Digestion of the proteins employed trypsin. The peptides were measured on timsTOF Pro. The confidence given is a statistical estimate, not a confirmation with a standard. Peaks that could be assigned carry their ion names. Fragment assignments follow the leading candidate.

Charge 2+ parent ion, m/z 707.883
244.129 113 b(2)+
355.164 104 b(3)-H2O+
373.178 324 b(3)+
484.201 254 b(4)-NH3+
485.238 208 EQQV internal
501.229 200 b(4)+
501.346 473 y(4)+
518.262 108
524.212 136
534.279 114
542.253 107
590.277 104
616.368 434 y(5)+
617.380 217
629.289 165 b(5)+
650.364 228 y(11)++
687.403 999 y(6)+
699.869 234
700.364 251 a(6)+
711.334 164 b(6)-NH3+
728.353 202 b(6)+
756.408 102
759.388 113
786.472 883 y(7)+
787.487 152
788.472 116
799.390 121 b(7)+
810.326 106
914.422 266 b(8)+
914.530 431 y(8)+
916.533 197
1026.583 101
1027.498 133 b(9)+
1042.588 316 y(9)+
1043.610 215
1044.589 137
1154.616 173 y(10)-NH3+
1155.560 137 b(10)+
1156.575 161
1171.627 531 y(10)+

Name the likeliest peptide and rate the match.
DKEQQVADLQLK [99%]

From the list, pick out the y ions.
y4, y5, y6, y7, y8, y9, y10 and y11.

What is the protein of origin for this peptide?
Early endosome antigen 1 (EEA1, Q15075), residues 450 to 461.

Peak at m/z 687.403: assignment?
It is y(6)+ at m/z 687.403: the last 6 residues (ADLQLK), charge 1+.